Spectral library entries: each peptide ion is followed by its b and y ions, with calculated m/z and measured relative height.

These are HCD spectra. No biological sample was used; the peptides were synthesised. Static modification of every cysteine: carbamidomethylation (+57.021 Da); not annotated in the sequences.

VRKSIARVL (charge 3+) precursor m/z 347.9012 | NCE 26
132.102; 0.030 "y1"
192.640; 0.020 "b3^2"
231.170; 0.020 "y2"
236.156; 0.120 "b4^2"
256.177; 0.040 "b2"
286.200; 0.030 "y5^2"
292.698; 0.040 "b5^2"
328.216; 0.010 "b6^2"
384.272; 0.240 "b3"
387.271; 0.100 "y3"
393.763; 0.010 "y7^2"
406.267; 0.110 "b7^2"
455.801; 0.030 "b8^2"
458.309; 1.000 "y4"
471.304; 0.100 "b4"
471.814; 0.110 "y8^2"
571.393; 0.140 "y5"
658.425; 0.050 "y6"

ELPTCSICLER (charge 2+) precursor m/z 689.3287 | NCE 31
175.119; 0.070 "y1"
243.134; 0.050 "b2"
304.162; 0.030 "y2"
417.246; 0.040 "y3"
469.215; 0.040 "y7^2"
519.739; 0.040 "y8^2"
568.265; 1.000 "y9^2"
577.276; 0.170 "y4"
624.807; 0.020 "y10^2"
690.360; 0.110 "y5"
777.392; 0.290 "y6"
937.423; 0.420 "y7"
961.412; 0.010 "b8"
1038.471; 0.290 "y8"
1135.523; 0.380 "y9"

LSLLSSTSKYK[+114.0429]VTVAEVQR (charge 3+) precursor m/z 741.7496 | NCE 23
175.119; 0.050 "y1"
201.123; 0.080 "b2"
303.178; 0.020 "y2"
314.207; 0.170 "b3"
402.246; 0.030 "y3"
427.292; 0.120 "b4"
514.324; 0.040 "b5"
531.289; 0.070 "y4"
572.328; 0.060 "y9^2"
602.326; 0.230 "y5"
661.869; 0.110 "b11^2"
701.394; 0.120 "y6"
702.403; 0.070 "b7"
711.404; 0.180 "b12^2"
717.907; 0.080 "y11^2"
761.423; 0.110 "y12^2"
761.927; 0.120 "b13^2"
802.442; 0.380 "y7"
811.462; 0.140 "b14^2"
811.947; 0.190 "y13^2"
846.980; 0.040 "b15^2"
855.463; 0.420 "y14^2"
898.979; 1.000 "y15^2"
901.510; 0.150 "y8"
955.521; 0.460 "y16^2"
1012.063; 0.150 "y17^2"
1055.579; 0.090 "y18^2"

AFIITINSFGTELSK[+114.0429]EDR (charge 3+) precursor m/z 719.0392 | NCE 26
175.119; 0.100 "y1"
219.113; 0.580 "b2"
332.197; 0.610 "b3"
419.188; 0.060 "y3"
445.281; 0.080 "b4"
648.315; 0.080 "y10^2"
691.831; 0.090 "y11^2"
748.358; 0.290 "y5"
748.852; 0.360 "y12^2"
805.394; 0.360 "y13^2"
855.918; 1.000 "y14^2"
861.442; 0.170 "y6"
912.460; 0.980 "y15^2"
933.486; 0.070 "b16^2"
969.002; 0.380 "y16^2"
990.485; 0.090 "y7"
1091.533; 0.110 "y8"
1148.554; 0.300 "y9"
1295.623; 0.120 "y10"
1382.655; 0.090 "y11"
1496.698; 0.120 "y12"

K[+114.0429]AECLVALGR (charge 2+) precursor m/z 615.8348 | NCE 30
175.119; 0.080 "y1"
232.140; 0.340 "y2"
314.182; 0.290 "b2"
345.224; 0.230 "y3"
416.262; 0.640 "y4"
443.225; 0.260 "b3"
515.330; 0.330 "y5"
603.255; 0.050 "b4"
628.414; 0.220 "y6"
716.340; 0.100 "b5"
788.445; 0.480 "y7"
815.408; 0.150 "b6"
886.445; 0.070 "b7"
917.487; 1.000 "y8"
988.524; 0.460 "y9"
999.529; 0.110 "b8"

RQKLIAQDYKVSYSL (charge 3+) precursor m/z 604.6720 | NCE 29
132.102; 0.634 "y1"
219.134; 1.000 "y2"
263.677; 0.183 "b4^2"
285.167; 0.073 "b2"
320.219; 0.268 "b5^2"
355.737; 0.110 "b6^2"
382.197; 0.073 "y3"
413.262; 0.171 "b3"
419.767; 0.049 "b7^2"
477.280; 0.390 "b8^2"
526.346; 0.305 "b4"
551.774; 0.061 "y9^2"
558.812; 0.146 "b9^2"
622.859; 0.415 "b10^2"
639.430; 0.439 "b5"
672.393; 0.476 "b11^2"
696.393; 0.171 "y6"
710.467; 0.207 "b6"
715.909; 0.622 "b12^2"
797.441; 0.622 "b13^2"
838.526; 0.085 "b7"
840.957; 0.537 "b14^2"
859.456; 0.268 "y7"
953.553; 0.195 "b8"
974.483; 0.390 "y8"
1102.542; 0.159 "y9"
1116.616; 0.159 "b9"
1173.579; 0.085 "y10"

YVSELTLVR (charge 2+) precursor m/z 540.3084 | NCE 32
175.119; 0.060 "y1"
263.139; 0.190 "b2"
274.187; 0.020 "y2"
350.171; 0.020 "b3"
387.271; 0.030 "y3"
488.319; 0.120 "y4"
601.403; 0.150 "y5"
730.446; 0.080 "y6"
817.478; 1.000 "y7"
916.546; 0.070 "y8"

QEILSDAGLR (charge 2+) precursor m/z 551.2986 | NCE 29
175.119; 0.070 "y1"
258.108; 0.200 "b2"
345.224; 0.040 "y3"
371.193; 0.110 "b3"
416.262; 0.320 "y4"
531.289; 0.230 "y5"
618.321; 1.000 "y6"
731.405; 0.680 "y7"
844.489; 0.530 "y8"
973.531; 0.040 "y9"

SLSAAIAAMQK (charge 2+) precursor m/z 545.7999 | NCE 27
147.113; 0.230 "y1"
201.123; 0.390 "b2"
275.171; 0.060 "y2"
288.155; 0.110 "b3"
359.193; 0.040 "b4"
406.212; 0.070 "y3"
430.230; 0.070 "b5"
477.249; 0.120 "y4"
548.286; 0.370 "y5"
661.370; 0.340 "y6"
732.407; 0.430 "y7"
803.444; 0.250 "y8"
890.476; 1.000 "y9"

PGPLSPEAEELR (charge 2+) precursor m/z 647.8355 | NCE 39
155.081; 0.560 "b2"
175.119; 0.370 "y1"
252.134; 0.170 "b3"
288.203; 0.250 "y2"
365.218; 0.040 "b4"
417.246; 0.090 "y3"
422.214; 0.080 "y7^2"
452.250; 0.030 "b5"
465.730; 0.030 "y8^2"
546.288; 0.060 "y4"
617.325; 0.270 "y5"
746.368; 0.130 "y6"
843.421; 1.000 "y7"
930.453; 0.610 "y8"
1043.537; 0.180 "y9"
1140.589; 0.060 "y10"
1197.611; 0.120 "y11"

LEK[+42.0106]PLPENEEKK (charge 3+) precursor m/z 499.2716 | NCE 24
147.113; 0.050 "y1"
243.134; 0.200 "b2"
255.650; 0.010 "b4^2"
275.208; 0.110 "y2"
312.192; 0.020 "b5^2"
324.172; 0.080 "y5^2"
360.718; 0.030 "b6^2"
404.250; 0.030 "y3"
413.239; 0.510 "b3"
437.219; 0.630 "y7^2"
493.761; 0.060 "y8^2"
510.292; 0.140 "b4"
533.293; 0.060 "y4"
542.288; 0.820 "y9^2"
546.782; 0.020 "b9^2"
623.376; 0.380 "b5"
627.340; 1.000 "y10^2"
647.336; 0.190 "y5"
691.862; 0.250 "y11^2"
776.378; 0.120 "y6"
849.472; 0.030 "b7"
873.431; 0.490 "y7"
986.515; 0.020 "y8"
1083.568; 0.090 "y9"